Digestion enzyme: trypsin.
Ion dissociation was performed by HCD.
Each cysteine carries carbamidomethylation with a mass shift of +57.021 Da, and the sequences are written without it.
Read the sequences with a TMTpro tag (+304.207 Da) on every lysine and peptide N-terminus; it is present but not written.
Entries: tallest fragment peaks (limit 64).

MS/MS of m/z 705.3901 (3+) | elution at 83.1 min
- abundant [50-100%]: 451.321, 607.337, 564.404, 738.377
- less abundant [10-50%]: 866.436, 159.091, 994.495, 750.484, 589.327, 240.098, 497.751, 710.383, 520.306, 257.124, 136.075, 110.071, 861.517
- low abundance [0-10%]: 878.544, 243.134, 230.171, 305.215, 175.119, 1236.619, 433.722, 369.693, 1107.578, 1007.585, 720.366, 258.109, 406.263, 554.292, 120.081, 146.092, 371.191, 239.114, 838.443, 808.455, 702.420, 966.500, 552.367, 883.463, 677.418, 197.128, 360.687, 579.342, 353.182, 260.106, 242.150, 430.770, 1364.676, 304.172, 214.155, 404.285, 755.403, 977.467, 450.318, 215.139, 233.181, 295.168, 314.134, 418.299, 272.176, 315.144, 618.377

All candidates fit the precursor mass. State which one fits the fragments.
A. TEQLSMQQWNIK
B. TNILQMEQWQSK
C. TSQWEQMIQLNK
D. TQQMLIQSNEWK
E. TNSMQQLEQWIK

E = TNSMQQLEQWIK.

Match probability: 0.99
What each peak is: [(159.091, "imm W"), (214.155, "int. QL-CO"), (215.139, "int. LE-CO"), (240.098, "int. EQ-H2O"), (242.150, "int. QL"), (243.134, "int. LE"), (257.124, "int. QQ"), (258.109, "int. EQ"), (260.106, "int. MQ"), (305.215, "whole tag"), (315.144, "int. QW"), (353.182, "int. QLE-H2O"), (371.191, "int. QLE"), (406.263, "b1"), (451.321, "y1"), (520.306, "b2"), (564.404, "y2"), (579.342, "a3"), (589.327, "b3-H2O"), (607.337, "b3"), (710.383, "a4"), (720.366, "b4-H2O"), (738.377, "b4"), (750.484, "y3"), (838.443, "a5"), (861.517, "y4-NH3"), (866.436, "b5"), (878.544, "y4"), (966.500, "a6"), (977.467, "b6-NH3"), (994.495, "b6"), (1007.585, "y5"), (1107.578, "b7"), (1236.619, "b8"), (1364.676, "b9")]